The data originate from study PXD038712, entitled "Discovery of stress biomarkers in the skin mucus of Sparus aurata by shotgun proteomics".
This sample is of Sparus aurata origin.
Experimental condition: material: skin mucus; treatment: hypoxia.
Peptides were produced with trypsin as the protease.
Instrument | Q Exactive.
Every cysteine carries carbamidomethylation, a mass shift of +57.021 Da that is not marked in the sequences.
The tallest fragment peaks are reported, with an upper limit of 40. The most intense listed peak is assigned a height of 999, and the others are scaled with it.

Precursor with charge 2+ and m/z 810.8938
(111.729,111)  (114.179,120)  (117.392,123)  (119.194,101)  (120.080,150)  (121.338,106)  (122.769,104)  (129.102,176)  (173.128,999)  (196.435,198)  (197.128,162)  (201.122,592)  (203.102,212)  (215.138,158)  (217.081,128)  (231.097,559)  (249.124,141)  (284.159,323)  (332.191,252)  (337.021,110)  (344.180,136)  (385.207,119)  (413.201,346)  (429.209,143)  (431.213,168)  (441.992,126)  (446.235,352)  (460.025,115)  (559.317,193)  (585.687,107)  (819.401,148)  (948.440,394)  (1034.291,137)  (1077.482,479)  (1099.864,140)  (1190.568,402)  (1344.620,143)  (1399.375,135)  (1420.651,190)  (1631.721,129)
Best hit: SITELEEEMLNGQK
Posterior probability: 0.99
Mods: none; Theoretical neutral mass: 1619.7713 Da; Intensity explained: 72%; Bond coverage: 8 of 13
Labelled peaks:
- 129.102: y1-18
- 173.128: a2
- 197.128: int(IT-18)
- 201.122: b2
- 203.102: int(TE-28)
- 215.138: int(IT)
- 231.097: int(TE)
- 284.159: b3-18
- 332.191: y3
- 344.180: int(ITE)
- 413.201: b4-18
- 429.209: y4-17
- 431.213: b4
- 446.235: y4
- 559.317: y5
- 819.401: y7
- 948.440: y8
- 1077.482: y9
- 1190.568: y10
- 1420.651: y12